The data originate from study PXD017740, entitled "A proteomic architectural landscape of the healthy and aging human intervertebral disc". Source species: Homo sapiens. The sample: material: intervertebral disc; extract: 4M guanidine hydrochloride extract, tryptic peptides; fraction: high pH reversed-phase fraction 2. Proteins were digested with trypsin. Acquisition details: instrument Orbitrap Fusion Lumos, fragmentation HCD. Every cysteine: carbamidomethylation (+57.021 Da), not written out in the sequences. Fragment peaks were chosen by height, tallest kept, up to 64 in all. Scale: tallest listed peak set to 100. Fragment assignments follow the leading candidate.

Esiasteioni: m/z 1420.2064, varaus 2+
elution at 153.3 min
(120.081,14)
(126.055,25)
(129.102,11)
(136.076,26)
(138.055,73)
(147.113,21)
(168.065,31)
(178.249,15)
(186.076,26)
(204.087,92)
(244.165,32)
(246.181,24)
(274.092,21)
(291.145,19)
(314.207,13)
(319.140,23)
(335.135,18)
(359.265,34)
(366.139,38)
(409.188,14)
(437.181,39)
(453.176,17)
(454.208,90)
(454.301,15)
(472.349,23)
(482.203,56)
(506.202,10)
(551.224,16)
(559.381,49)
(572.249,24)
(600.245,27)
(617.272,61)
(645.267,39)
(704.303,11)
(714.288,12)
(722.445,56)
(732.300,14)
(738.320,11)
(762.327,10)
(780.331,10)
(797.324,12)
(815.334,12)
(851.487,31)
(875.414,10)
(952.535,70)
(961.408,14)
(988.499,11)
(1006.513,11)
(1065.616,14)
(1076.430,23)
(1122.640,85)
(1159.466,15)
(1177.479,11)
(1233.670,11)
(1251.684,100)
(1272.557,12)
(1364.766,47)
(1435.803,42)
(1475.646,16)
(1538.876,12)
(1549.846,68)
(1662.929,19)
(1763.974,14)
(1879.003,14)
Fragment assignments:
| m/z | ion |
|---|---|
| 147.113 | y1 |
| 246.181 | y2 |
| 359.265 | y3 |
| 472.349 | y4 |
| 559.381 | y5 |
| 722.445 | y6 |
| 851.487 | y7 |
| 952.535 | y8 |
| 1065.616 | y9 |
| 1122.640 | y10 |
| 1251.684 | y11 |
| 1364.766 | y12 |
| 1435.803 | y13 |
| 1549.846 | y14 |
| 1662.929 | y15 |
| 1763.974 | y16 |
| 1879.003 | y17 |
| 335.135 | b4 |
| 482.203 | b5 |
| 645.267 | b6 |
| 732.300 | b7 |
| 961.408 | b9 |
| 1076.430 | b10 |
| 1177.479 | b11 |
| 1475.646 | b14 |
| 129.102 | y1-H2O |
| 1233.670 | y11-H2O |
| 714.288 | b7-H2O |
| 815.334 | b8-H2O |
| 1159.466 | b11-H2O |
| 1272.557 | b12-H2O |
| 454.208 | a5 |
| 617.272 | a6 |
| 704.303 | a7 |
| 314.207 | SLL internal |
| 319.140 | GGGF internal |
| 120.081 | F immonium |
| 136.076 | Y immonium |
First choice: YGGGFYSTQDTINAIEGLTEYSLLVK [99%]
Mods: none
Chemical formula: C129H195N29O43
Monoisotopic mass: 2838.3964 Da
Error: +0.7 ppm
Source protein: Complement C5 (C5, P01031)
Measured neutral mass: 2838.398 Da
Order not shown by the fragments: Y1-G4, T8-Q9